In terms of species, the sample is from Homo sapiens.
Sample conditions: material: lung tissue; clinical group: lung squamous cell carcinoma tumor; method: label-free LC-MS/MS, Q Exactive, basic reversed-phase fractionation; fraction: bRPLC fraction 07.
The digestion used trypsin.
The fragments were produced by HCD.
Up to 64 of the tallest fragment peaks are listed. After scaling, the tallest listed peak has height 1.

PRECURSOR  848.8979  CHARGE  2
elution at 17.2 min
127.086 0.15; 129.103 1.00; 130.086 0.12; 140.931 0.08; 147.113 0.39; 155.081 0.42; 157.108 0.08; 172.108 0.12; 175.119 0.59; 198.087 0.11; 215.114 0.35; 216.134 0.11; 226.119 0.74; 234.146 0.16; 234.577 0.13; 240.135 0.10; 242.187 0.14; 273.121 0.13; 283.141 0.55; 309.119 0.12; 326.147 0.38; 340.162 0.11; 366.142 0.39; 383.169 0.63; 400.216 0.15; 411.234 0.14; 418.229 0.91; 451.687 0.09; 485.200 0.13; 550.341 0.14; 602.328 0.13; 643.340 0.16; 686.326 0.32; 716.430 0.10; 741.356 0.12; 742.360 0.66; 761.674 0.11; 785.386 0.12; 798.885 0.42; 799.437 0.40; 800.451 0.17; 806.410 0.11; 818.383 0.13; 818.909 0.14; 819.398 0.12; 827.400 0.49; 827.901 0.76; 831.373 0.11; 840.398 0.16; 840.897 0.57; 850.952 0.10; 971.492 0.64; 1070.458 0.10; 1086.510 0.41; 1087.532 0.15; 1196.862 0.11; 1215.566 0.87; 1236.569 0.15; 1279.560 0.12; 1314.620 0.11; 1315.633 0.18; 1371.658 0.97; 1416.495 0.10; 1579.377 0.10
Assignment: [+43.0058]-GPQGVEDGDRPQPSSK
Confidence in the match: 99%
Other possibilities: none
Elemental formula: C68H109N23O28 | Monoisotopic mass: 1695.7812 Da | Precursor error: +0.0 ppm | Explained intensity: 58% | Taxon: Homo sapiens | Measured neutral mass: 1695.781 Da
Peak labels:
127.086 0.15 [?]; 129.103 1.00 [y1-H2O]; 130.086 0.12 [y1-NH3]; 140.931 0.08 [?]; 147.113 0.39 [y1]; 155.081 0.42 [?]; 157.108 0.08 [?]; 172.108 0.12 [?]; 175.119 0.59 [?]; 198.087 0.11 [b2]; 215.114 0.35 [?]; 216.134 0.11 [y2-H2O]; 226.119 0.74 [int PQ]; 234.146 0.16 [y2]; 234.577 0.13 [?]; 240.135 0.10 [?]; 242.187 0.14 [?]; 273.121 0.13 [?]; 283.141 0.55 [int PQG]; 309.119 0.12 [b3-NH3]; 326.147 0.38 [b3]; 340.162 0.11 [?]; 366.142 0.39 [b4-NH3]; 383.169 0.63 [b4]; 400.216 0.15 [y4-H2O]; 411.234 0.14 [?]; 418.229 0.91 [y4]; 451.687 0.09 [?]; 485.200 0.13 [?]; 550.341 0.14 [?]; 602.328 0.13 [?]; 643.340 0.16 [y6]; 686.326 0.32 [y13++]; 716.430 0.10 [?]; 741.356 0.12 [y14-H2O++]; 742.360 0.66 [?]; 761.674 0.11 [?]; 785.386 0.12 [?]; 798.885 0.42 [y15++]; 799.437 0.40 [y7]; 800.451 0.17 [?]; 806.410 0.11 [?]; 818.383 0.13 [?]; 818.909 0.14 [?]; 819.398 0.12 [?]; 827.400 0.49 [?]; 827.901 0.76 [?]; 831.373 0.11 [?]; 840.398 0.16 [precursor-NH3++]; 840.897 0.57 [?]; 850.952 0.10 [?]; 971.492 0.64 [y9]; 1070.458 0.10 [?]; 1086.510 0.41 [y10]; 1087.532 0.15 [?]; 1196.862 0.11 [?]; 1215.566 0.87 [y11]; 1236.569 0.15 [?]; 1279.560 0.12 [b12]; 1314.620 0.11 [y12]; 1315.633 0.18 [?]; 1371.658 0.97 [y13]; 1416.495 0.10 [?]; 1579.377 0.10 [?]